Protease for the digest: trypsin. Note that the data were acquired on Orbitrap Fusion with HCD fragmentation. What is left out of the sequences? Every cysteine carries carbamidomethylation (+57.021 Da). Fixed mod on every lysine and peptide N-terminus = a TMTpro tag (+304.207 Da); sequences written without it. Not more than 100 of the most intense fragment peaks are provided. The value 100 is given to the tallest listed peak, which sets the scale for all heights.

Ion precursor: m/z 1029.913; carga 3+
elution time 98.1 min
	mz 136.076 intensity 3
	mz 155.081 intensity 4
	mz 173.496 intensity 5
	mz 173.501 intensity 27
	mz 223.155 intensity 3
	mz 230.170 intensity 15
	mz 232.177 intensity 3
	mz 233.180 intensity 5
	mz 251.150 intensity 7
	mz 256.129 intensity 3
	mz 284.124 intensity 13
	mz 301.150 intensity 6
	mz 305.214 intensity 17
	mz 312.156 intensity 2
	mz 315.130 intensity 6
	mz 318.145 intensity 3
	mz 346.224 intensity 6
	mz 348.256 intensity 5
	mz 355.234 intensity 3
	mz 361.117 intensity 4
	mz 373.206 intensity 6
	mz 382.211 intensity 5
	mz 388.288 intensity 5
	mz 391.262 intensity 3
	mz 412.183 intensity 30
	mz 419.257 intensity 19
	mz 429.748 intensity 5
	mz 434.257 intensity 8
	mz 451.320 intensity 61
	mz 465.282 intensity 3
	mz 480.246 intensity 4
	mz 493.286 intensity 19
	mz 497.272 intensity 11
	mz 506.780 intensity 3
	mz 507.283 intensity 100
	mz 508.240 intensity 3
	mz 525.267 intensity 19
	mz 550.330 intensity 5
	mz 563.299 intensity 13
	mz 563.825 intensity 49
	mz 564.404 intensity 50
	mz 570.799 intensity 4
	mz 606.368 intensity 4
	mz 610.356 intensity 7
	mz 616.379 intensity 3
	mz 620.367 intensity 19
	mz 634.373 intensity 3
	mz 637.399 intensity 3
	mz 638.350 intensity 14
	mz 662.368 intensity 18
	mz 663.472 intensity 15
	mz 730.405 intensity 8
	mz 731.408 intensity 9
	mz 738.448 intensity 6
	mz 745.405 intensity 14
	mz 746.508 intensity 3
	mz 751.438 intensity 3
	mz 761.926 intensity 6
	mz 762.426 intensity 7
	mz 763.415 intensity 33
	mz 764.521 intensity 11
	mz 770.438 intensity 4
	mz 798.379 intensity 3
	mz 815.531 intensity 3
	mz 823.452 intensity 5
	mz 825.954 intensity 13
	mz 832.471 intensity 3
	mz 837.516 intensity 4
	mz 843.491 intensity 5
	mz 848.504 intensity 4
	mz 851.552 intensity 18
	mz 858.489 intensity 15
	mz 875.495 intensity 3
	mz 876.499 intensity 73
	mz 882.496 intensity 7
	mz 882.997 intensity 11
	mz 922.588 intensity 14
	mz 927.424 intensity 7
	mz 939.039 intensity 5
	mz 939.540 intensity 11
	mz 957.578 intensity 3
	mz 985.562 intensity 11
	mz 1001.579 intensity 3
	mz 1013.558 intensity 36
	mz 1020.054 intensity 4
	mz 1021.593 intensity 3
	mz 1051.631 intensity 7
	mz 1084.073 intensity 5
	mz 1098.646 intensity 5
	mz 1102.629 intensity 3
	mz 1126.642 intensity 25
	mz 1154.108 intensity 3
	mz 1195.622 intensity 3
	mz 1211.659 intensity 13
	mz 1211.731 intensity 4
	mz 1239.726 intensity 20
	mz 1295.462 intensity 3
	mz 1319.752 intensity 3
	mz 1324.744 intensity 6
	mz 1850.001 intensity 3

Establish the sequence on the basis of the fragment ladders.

The precursor ion (m/z 1029.913, charge 3+) has a neutral mass of 3086.717 Da.

In the y series, reading runs from the C-terminus and begins at water plus a proton (19.018):
y1 451.320: +432.302 = K(+304.21)
y2 564.404: +113.084 = L/I
y3 663.472: +99.068 = V
y4 764.521: +101.049 = T
y5 851.552: +87.031 = S
y6 922.588: +71.036 = A
y7 1051.631: +129.043 = E
y8 1211.659: +160.028 = C(+57.02)
y9 1324.744: +113.085 = L/I
MH+ minus the last y ion: 1762.98 = an unresolved gap

b fragments, read from the N-terminus, starting with one proton (1.007):
b1 434.257: +433.250 = E with the terminal +304.21
b2 563.299: +129.042 = E
b3 662.368: +99.069 = V
b4 763.415: +101.047 = T
b5 876.499: +113.084 = L/I
b6 1013.558: +137.059 = H
b7 1126.642: +113.084 = L/I
b8 1239.726: +113.084 = L/I

Given the precursor mass, the b ion at 1239.726 and the y ion at 1324.744 break bonds that are 524.26 apart: an unresolved gap

These singly charged ions give only part of the sequence: EEVTLHLL[gap 524.26]LCEASTVLK. Read L as L or I.

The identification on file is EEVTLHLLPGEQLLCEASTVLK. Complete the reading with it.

524.26 Da is PGEQL, whose residues add up to 524.259.
Whole peptide: calculated 3086.718 Da, measured 3086.717.

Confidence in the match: near certain
Explained peaks: {"b6++": 507.283, "b5": 876.499, "y1": 451.320, "y2": 564.404, "b7++": 563.825, "b6": 1013.558, "b4": 763.415, "int(PGEQ)": 412.183, "b7": 1126.642, "b8": 1239.726, "b8++": 620.367, "int(PGEQL)": 525.267, "y5": 851.552, "b3": 662.368, "tag ion": 305.214, "b5-H2O": 858.489, "y3": 663.472, "int(PGEQLL)": 638.350, "y6": 922.588, "b4-H2O": 745.405, "b12++": 825.954, "b2": 563.299, "y8": 1211.659, "int(PGE)": 284.124, "b13++ isotope": 882.997, "y4": 764.521, "a6": 985.562, "b14++ isotope": 939.540, "b1": 434.257, "y7": 1051.631, "int(LH)": 251.150, "b13++": 882.496, "b11++ isotope": 762.426, "y9": 1324.744, "int(GEQ)": 315.130, "b11++": 761.926, "a7": 1098.646, "b14++": 939.039, "int(PG)": 155.081, "int(CEA)": 361.117, "a5": 848.504, "a8": 1211.731, "a3": 634.373, "int(QLL)": 355.234, "y4-H2O": 746.508, "int(TLHL)": 465.282, "int(LH-CO)": 223.155}